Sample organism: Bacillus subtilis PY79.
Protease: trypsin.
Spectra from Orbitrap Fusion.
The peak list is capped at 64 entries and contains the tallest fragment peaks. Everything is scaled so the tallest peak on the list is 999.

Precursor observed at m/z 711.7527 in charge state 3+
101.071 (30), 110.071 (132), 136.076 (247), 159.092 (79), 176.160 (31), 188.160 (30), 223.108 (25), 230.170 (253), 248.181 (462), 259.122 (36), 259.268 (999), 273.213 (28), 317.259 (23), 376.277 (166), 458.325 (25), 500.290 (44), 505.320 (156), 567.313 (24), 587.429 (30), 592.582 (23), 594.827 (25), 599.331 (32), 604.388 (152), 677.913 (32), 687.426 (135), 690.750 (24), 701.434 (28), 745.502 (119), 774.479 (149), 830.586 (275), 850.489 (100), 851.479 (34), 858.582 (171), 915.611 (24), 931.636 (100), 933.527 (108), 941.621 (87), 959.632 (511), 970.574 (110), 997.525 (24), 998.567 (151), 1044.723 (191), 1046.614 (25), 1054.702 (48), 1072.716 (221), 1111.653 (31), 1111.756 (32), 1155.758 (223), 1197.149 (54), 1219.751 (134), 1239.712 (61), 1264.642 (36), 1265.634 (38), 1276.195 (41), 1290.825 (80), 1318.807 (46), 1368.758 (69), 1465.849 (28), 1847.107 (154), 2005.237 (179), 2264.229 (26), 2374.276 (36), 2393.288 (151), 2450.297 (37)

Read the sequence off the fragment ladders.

The precursor ion (m/z 711.7527, charge 3+) has a neutral mass of 2132.236 Da.

Beginning at water plus a proton (19.018), read the y ions from the C-terminus:
y1 376.277: +357.259 = K(+229.16)
y2 505.320: +129.043 = E
y3 604.388: +99.068 = V
Beyond the last y ion, up to the whole peptide (MH+): 1528.86 = a gap of unknown composition

b series read N-terminus first; origin at a proton (1.007):
b1 587.429: +586.422 = K(+229.16) with the terminal +229.16
b3 745.502: +158.073 = possibly A + S, or G + T
b4 858.582: +113.080 = L/I
b5 959.632: +101.050 = T
b6 1072.716: +113.084 = L/I
b7 1219.751: +147.035 = M(+15.99)

Joining the ladders at b 1219.751 and y 604.388: 310.11 = possibly F + Y, or M(+15.99) + Y

From these steps alone: [TMT6plex]-K[TMT6plex][gap 158.073]LTLM[Oxidation][gap 310.11]VEK[TMT6plex]. Each L may be isoleucine.

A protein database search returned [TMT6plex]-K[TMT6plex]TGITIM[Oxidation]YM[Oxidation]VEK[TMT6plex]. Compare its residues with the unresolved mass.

TG weighs 158.069, for the gap of 158.073.
YM[Oxidation] weighs 310.099, for the gap of 310.11.
The whole peptide comes to 2132.219 Da, against 2132.236 measured.

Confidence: 90%
Marked peaks:
immonium Y	136.076
tag ion	230.170
y_1	376.277
y_2	505.320
b_1	587.429
y_3	604.388
y_4-CH4SO	687.426
b_3	745.502
a_4	830.586
y_5-CH4SO	850.489
b_4	858.582
a_5	931.636
b_5-H2O	941.621
b_5	959.632
y_6-CH4SO	997.525
a_6	1044.723
b_6-H2O	1054.702
b_6	1072.716
b_7-CH4SO	1155.758
b_7	1219.751
b_9-CH4SO	1465.849